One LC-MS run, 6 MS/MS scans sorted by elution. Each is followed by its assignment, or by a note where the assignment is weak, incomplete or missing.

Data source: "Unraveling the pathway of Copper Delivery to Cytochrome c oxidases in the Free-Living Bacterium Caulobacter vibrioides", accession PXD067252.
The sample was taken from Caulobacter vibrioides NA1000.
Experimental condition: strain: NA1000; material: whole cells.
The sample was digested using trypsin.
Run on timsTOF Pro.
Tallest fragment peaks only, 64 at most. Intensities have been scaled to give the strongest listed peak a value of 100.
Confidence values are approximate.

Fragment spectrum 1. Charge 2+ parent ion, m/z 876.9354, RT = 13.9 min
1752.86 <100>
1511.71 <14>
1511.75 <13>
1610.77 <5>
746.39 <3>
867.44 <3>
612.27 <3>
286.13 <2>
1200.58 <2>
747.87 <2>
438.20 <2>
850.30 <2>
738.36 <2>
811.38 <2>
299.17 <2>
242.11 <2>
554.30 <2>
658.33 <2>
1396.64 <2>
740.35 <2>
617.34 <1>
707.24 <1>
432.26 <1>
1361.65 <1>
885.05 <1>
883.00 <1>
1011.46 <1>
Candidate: AAVPSGASTGAHEANEKR
ID confidence: 90%
Precursor mass error: +0.7 ppm; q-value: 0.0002; Taxon: Caulobacter vibrioides; Neutral mass: 1751.856 Da
Assignments:
1752.86 <100> (unassigned)
1511.71 <14> (y15)
1511.75 <13> (unassigned)
1610.77 <5> (y16)
746.39 <3> (y6)
867.44 <3> (unassigned)
612.27 <3> (unassigned)
286.13 <2> (unassigned)
1200.58 <2> (unassigned)
747.87 <2> (y15-NH3^2)
438.20 <2> (unassigned)
850.30 <2> (unassigned)
738.36 <2> (unassigned)
811.38 <2> (unassigned)
299.17 <2> (unassigned)
242.11 <2> (unassigned)
554.30 <2> (b7)
658.33 <2> (unassigned)
1396.64 <2> (y14-H2O)
740.35 <2> (unassigned)
617.34 <1> (y5)
707.24 <1> (unassigned)
432.26 <1> (y3)
1361.65 <1> (unassigned)
885.05 <1> (unassigned)
883.00 <1> (unassigned)
1011.46 <1> (unassigned)

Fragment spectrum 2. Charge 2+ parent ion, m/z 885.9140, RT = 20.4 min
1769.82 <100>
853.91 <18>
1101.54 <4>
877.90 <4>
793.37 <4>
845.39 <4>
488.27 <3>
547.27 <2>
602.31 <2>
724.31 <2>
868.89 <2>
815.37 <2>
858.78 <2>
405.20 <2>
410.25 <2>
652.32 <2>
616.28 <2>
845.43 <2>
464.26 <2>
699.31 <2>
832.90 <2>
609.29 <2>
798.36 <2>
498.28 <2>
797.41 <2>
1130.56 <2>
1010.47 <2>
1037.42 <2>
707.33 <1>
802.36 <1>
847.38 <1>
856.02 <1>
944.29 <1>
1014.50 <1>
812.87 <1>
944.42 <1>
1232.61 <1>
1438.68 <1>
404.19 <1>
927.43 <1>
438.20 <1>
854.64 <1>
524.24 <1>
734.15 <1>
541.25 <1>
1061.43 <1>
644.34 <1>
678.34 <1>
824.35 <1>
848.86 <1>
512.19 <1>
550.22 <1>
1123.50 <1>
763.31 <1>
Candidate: NAFAHESGIHQDGM(ox)LK
ID confidence: 90%
Precursor mass error: -1.2 ppm; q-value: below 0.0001; Taxon: Caulobacter vibrioides; Neutral mass: 1769.813 Da
Assignments:
1769.82 <100> (unassigned)
853.91 <18> (precursor-CH4SO^2)
1101.54 <4> (y10)
877.90 <4> (unassigned)
793.37 <4> (y14^2)
845.39 <4> (unassigned)
488.27 <3> (unassigned)
547.27 <2> (unassigned)
602.31 <2> (unassigned)
724.31 <2> (unassigned)
868.89 <2> (unassigned)
815.37 <2> (unassigned)
858.78 <2> (unassigned)
405.20 <2> (unassigned)
410.25 <2> (unassigned)
652.32 <2> (unassigned)
616.28 <2> (unassigned)
845.43 <2> (unassigned)
464.26 <2> (y4)
699.31 <2> (unassigned)
832.90 <2> (unassigned)
609.29 <2> (unassigned)
798.36 <2> (unassigned)
498.28 <2> (unassigned)
797.41 <2> (unassigned)
1130.56 <2> (unassigned)
1010.47 <2> (unassigned)
1037.42 <2> (unassigned)
707.33 <1> (y6)
802.36 <1> (unassigned)
847.38 <1> (unassigned)
856.02 <1> (unassigned)
944.29 <1> (unassigned)
1014.50 <1> (y9)
812.87 <1> (b15^2)
944.42 <1> (unassigned)
1232.61 <1> (unassigned)
1438.68 <1> (y13)
404.19 <1> (b4)
927.43 <1> (b9)
438.20 <1> (unassigned)
854.64 <1> (unassigned)
524.24 <1> (b10-NH3^2)
734.15 <1> (unassigned)
541.25 <1> (b5)
1061.43 <1> (unassigned)
644.34 <1> (unassigned)
678.34 <1> (unassigned)
824.35 <1> (unassigned)
848.86 <1> (unassigned)
512.19 <1> (unassigned)
550.22 <1> (unassigned)
1123.50 <1> (unassigned)
763.31 <1> (unassigned)

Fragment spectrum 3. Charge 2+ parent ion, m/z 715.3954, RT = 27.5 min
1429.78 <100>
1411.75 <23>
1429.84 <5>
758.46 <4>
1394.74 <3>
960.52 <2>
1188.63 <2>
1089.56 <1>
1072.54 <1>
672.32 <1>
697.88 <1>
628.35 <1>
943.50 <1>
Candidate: QLVESDINSLRR
ID confidence: 90%
Precursor mass error: +5.4 ppm; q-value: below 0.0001; Neutral mass: 1428.776 Da
Assignments:
1429.78 <100> (precursor)
1411.75 <23> (unassigned)
1429.84 <5> (unassigned)
758.46 <4> (y6)
1394.74 <3> (unassigned)
960.52 <2> (y8)
1188.63 <2> (y10)
1089.56 <1> (y9)
1072.54 <1> (y9-NH3)
672.32 <1> (b6)
697.88 <1> (unassigned)
628.35 <1> (unassigned)
943.50 <1> (y8-NH3)

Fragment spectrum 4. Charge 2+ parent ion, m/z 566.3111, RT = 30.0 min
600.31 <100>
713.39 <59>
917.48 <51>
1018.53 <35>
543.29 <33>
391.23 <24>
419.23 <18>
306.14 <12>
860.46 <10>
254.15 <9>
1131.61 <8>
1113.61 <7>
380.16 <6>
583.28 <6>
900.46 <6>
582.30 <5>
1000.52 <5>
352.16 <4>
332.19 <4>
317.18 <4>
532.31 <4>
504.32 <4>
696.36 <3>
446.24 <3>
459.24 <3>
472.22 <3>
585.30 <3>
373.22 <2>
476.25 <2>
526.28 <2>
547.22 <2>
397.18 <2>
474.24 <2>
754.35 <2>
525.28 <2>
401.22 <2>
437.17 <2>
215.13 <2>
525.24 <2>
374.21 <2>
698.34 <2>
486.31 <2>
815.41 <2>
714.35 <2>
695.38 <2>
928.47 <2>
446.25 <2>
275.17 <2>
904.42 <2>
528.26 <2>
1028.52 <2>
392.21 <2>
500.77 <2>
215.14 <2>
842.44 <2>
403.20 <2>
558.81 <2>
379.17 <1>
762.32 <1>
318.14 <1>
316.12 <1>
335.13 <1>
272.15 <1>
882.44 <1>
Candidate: ITGFLGPNGAGK
ID confidence: 99%
Precursor mass error: -0.7 ppm; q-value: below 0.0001; Taxon: Caulobacter vibrioides; Neutral mass: 1130.608 Da
Assignments:
600.31 <100> (y7)
713.39 <59> (y8)
917.48 <51> (y10)
1018.53 <35> (y11)
543.29 <33> (y6)
391.23 <24> (a4)
419.23 <18> (b4)
306.14 <12> (TGF internal)
860.46 <10> (y9)
254.15 <9> (b3-H2O)
1131.61 <8> (precursor)
1113.61 <7> (unassigned)
380.16 <6> (unassigned)
583.28 <6> (y7-NH3)
900.46 <6> (y10-NH3)
582.30 <5> (unassigned)
1000.52 <5> (y11-H2O)
352.16 <4> (unassigned)
332.19 <4> (y4)
317.18 <4> (unassigned)
532.31 <4> (b5)
504.32 <4> (a5)
696.36 <3> (unassigned)
446.24 <3> (y5)
459.24 <3> (y10^2)
472.22 <3> (unassigned)
585.30 <3> (unassigned)
373.22 <2> (unassigned)
476.25 <2> (unassigned)
526.28 <2> (unassigned)
547.22 <2> (unassigned)
397.18 <2> (PNGAG internal)
474.24 <2> (unassigned)
754.35 <2> (unassigned)
525.28 <2> (unassigned)
401.22 <2> (b4-H2O)
437.17 <2> (unassigned)
215.13 <2> (unassigned)
525.24 <2> (unassigned)
374.21 <2> (unassigned)
698.34 <2> (unassigned)
486.31 <2> (unassigned)
815.41 <2> (unassigned)
714.35 <2> (unassigned)
695.38 <2> (unassigned)
928.47 <2> (unassigned)
446.25 <2> (unassigned)
275.17 <2> (y3)
904.42 <2> (unassigned)
528.26 <2> (unassigned)
1028.52 <2> (unassigned)
392.21 <2> (unassigned)
500.77 <2> (y11-H2O^2)
215.14 <2> (b2)
842.44 <2> (unassigned)
403.20 <2> (unassigned)
558.81 <2> (unassigned)
379.17 <1> (unassigned)
762.32 <1> (unassigned)
318.14 <1> (unassigned)
316.12 <1> (unassigned)
335.13 <1> (unassigned)
272.15 <1> (y6^2)
882.44 <1> (unassigned)

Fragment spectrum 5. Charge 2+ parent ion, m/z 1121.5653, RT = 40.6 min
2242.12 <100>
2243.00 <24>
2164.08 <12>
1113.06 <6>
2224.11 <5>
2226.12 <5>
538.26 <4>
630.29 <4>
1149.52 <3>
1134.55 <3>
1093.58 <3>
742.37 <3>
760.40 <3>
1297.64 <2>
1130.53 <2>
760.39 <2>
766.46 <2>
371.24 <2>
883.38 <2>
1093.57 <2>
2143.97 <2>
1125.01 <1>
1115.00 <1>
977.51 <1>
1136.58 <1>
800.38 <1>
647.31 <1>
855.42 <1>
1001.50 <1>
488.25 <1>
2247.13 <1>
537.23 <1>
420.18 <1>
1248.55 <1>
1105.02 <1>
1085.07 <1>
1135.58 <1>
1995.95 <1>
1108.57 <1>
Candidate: QYGAINLGQGFPDDQGPLPVR
ID confidence: 90%
Precursor mass error: -0.8 ppm; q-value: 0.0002; Taxon: Caulobacter vibrioides; Neutral mass: 2241.116 Da
Assignments:
2242.12 <100> (precursor)
2243.00 <24> (unassigned)
2164.08 <12> (unassigned)
1113.06 <6> (precursor-NH3^2)
2224.11 <5> (unassigned)
2226.12 <5> (unassigned)
538.26 <4> (unassigned)
630.29 <4> (b6-NH3)
1149.52 <3> (unassigned)
1134.55 <3> (unassigned)
1093.58 <3> (unassigned)
742.37 <3> (b7-H2O)
760.40 <3> (b7)
1297.64 <2> (y12)
1130.53 <2> (unassigned)
760.39 <2> (unassigned)
766.46 <2> (y7)
371.24 <2> (y3)
883.38 <2> (unassigned)
1093.57 <2> (y10)
2143.97 <2> (unassigned)
1125.01 <1> (unassigned)
1115.00 <1> (unassigned)
977.51 <1> (unassigned)
1136.58 <1> (unassigned)
800.38 <1> (b8-NH3)
647.31 <1> (b6)
855.42 <1> (y16^2)
1001.50 <1> (unassigned)
488.25 <1> (unassigned)
2247.13 <1> (unassigned)
537.23 <1> (unassigned)
420.18 <1> (b4)
1248.55 <1> (unassigned)
1105.02 <1> (unassigned)
1085.07 <1> (unassigned)
1135.58 <1> (unassigned)
1995.95 <1> (unassigned)
1108.57 <1> (unassigned)

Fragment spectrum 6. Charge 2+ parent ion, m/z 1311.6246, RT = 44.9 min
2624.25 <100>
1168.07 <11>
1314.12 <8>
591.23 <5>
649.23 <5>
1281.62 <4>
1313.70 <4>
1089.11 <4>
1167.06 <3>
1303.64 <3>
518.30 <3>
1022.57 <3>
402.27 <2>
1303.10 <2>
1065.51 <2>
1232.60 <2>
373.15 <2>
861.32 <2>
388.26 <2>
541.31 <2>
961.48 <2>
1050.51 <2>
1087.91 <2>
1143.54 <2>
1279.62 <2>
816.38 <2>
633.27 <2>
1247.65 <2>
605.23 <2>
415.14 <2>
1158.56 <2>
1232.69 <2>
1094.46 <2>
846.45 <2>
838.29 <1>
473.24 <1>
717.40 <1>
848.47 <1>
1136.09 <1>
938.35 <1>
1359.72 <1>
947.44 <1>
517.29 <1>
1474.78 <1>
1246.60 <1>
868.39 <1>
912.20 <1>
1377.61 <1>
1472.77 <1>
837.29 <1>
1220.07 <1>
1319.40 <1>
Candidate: ASMPGM(ox)MDTVLNLGLNDETVEGLAK
ID confidence: 70%
Close rivals: ASM(ox)PGMMDTVLNLGLNDETVEGLAK (10%); ASMPGMM(ox)DTVLNLGLNDETVEGLAK (10%)
Taxon: Caulobacter vibrioides; Neutral mass: 2621.235 Da
Assignments (first sequence):
2624.25 <100> (unassigned)
1168.07 <11> (unassigned)
1314.12 <8> (unassigned)
591.23 <5> (b6)
649.23 <5> (unassigned)
1281.62 <4> (unassigned)
1313.70 <4> (unassigned)
1089.11 <4> (unassigned)
1167.06 <3> (y22^2)
1303.64 <3> (unassigned)
518.30 <3> (unassigned)
1022.57 <3> (unassigned)
402.27 <2> (unassigned)
1303.10 <2> (precursor-NH3^2)
1065.51 <2> (unassigned)
1232.60 <2> (y23^2)
373.15 <2> (unassigned)
861.32 <2> (unassigned)
388.26 <2> (y4)
541.31 <2> (unassigned)
961.48 <2> (y9)
1050.51 <2> (unassigned)
1087.91 <2> (unassigned)
1143.54 <2> (unassigned)
1279.62 <2> (precursor-CH4SO^2)
816.38 <2> (unassigned)
633.27 <2> (unassigned)
1247.65 <2> (unassigned)
605.23 <2> (unassigned)
415.14 <2> (unassigned)
1158.56 <2> (y22-NH3^2)
1232.69 <2> (unassigned)
1094.46 <2> (unassigned)
846.45 <2> (y8)
838.29 <1> (unassigned)
473.24 <1> (unassigned)
717.40 <1> (y7)
848.47 <1> (unassigned)
1136.09 <1> (unassigned)
938.35 <1> (b9)
1359.72 <1> (unassigned)
947.44 <1> (unassigned)
517.29 <1> (y5)
1474.78 <1> (unassigned)
1246.60 <1> (unassigned)
868.39 <1> (unassigned)
912.20 <1> (unassigned)
1377.61 <1> (b13)
1472.77 <1> (y14)
837.29 <1> (b8)
1220.07 <1> (unassigned)
1319.40 <1> (unassigned)